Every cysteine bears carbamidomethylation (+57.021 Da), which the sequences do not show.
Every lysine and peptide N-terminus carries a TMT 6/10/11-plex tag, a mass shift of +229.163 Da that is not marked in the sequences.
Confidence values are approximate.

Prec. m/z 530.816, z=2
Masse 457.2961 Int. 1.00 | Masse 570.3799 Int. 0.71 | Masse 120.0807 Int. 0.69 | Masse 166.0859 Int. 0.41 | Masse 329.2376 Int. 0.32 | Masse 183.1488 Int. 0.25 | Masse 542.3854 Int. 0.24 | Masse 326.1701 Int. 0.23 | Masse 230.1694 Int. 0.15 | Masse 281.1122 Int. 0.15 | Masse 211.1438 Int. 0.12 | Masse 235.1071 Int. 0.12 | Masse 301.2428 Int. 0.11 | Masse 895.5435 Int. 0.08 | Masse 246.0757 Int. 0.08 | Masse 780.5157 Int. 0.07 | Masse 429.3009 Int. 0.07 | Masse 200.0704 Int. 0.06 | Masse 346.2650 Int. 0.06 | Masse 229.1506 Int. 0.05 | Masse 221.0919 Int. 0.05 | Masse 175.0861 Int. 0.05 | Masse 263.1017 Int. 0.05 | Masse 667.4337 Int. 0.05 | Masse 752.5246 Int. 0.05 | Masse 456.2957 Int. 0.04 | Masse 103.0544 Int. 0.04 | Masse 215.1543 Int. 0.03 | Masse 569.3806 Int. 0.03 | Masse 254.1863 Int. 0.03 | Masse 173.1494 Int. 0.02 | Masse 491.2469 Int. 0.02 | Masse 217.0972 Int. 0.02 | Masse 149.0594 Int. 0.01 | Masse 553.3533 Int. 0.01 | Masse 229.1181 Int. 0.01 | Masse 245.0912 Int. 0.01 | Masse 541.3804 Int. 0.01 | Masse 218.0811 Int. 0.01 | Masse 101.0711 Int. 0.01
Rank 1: VQLPLDF
Chance of being right: 99%
Alternative assignments: none close
PTMs: only the fixed ones
Elemental formula: C48[13C]4H82N9[15N]O13
Monoisotopic mass: 1059.6167 Da
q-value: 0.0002
Measured neutral mass: 1059.617 Da
Termini: one end was not made by the enzyme
Residues whose order the peaks leave open: none
Peak identities:
| m/z | ion |
|---|---|
| 101.0711 | imm. Q |
| 120.0807 | imm. F |
| 166.0859 | y1 |
| 183.1488 | internal LP-CO |
| 211.1438 | internal LP |
| 229.1181 | internal LD |
| 230.1694 | cleaved tag |
| 263.1017 | y2-H2O |
| 281.1122 | y2 |
| 301.2428 | a1 |
| 326.1701 | internal PLD |
| 329.2376 | b1 |
| 429.3009 | a2 |
| 457.2961 | b2 |
| 491.2469 | y4 |
| 542.3854 | a3 |
| 553.3533 | b3-NH3 |
| 570.3799 | b3 |
| 667.4337 | b4 |
| 752.5246 | a5 |
| 780.5157 | b5 |
| 895.5435 | b6 |

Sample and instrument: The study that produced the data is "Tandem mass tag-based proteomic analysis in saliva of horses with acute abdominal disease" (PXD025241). Sample origin: Equus caballus. The sample: material: saliva; mixed conditions: acute abdominal disease and healthy horses with pooled internal standard. enzyme=trypsin. These spectra were measured on Q Exactive Plus.